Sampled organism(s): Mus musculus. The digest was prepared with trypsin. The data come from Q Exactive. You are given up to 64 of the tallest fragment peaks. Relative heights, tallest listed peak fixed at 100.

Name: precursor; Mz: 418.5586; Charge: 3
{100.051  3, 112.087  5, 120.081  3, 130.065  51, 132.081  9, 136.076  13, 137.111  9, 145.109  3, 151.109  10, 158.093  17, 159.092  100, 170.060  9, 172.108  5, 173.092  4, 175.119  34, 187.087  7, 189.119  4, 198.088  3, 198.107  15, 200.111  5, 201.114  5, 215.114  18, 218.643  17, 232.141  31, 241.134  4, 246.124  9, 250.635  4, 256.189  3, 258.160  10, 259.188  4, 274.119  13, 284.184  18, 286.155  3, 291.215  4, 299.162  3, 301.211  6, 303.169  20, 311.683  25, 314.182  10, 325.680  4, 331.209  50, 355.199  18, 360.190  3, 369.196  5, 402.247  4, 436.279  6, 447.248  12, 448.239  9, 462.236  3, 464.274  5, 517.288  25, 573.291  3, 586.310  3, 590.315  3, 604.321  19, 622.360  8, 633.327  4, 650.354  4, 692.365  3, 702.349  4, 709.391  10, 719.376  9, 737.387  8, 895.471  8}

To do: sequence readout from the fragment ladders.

The uncharged mass of the precursor at m/z 418.5586 (3+) is 1252.654 Da.

y ladder, starting at 19.018 for water plus a proton, read from the C-terminus:
y1 175.119: +156.101 = R
y2 232.141: +57.022 = G
y3 331.209: +99.068 = V
y4 517.288: +186.079 = W
y5 604.321: +87.033 = S
Last y -> MH+ (whole peptide): 649.34 = unidentified residues

b-ion series, N-terminus onward, starting at 1.007 (a proton):
b1 301.211: +300.204 = R with the terminal +144.10
b2 464.274: +163.063 = Y
b3 650.354: +186.080 = W
b4 737.387: +87.033 = S

The matching sequence is [iTRAQ4plex]-RYWSWVGR, which has a calculated mass of 1252.659 Da.

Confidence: 0.99
Peak assignments:
m/z 112.087: R-NH3 immonium
m/z 136.076: Y immonium
m/z 145.109: intact tag
m/z 151.109: b1 2+
m/z 158.093: y1-NH3
m/z 159.092: W immonium
m/z 175.119: y1
m/z 215.114: y2-NH3
m/z 232.141: y2
m/z 246.124: int(WS-CO)
m/z 250.635: y4-NH3 2+
m/z 258.160: int(WV-CO)
m/z 274.119: int(WS)
m/z 286.155: int(WV)
m/z 301.211: b1
m/z 314.182: y3-NH3
m/z 325.680: b3 2+
m/z 331.209: y3
m/z 360.190: b4-H2O 2+
m/z 369.196: b4 2+
m/z 436.279: a2
m/z 447.248: b2-NH3
m/z 462.236: b5 2+
m/z 464.274: b2
m/z 517.288: y4
m/z 586.310: y5-H2O
m/z 604.321: y5
m/z 622.360: a3
m/z 633.327: b3-NH3
m/z 650.354: b3
m/z 709.391: a4
m/z 719.376: b4-H2O
m/z 737.387: b4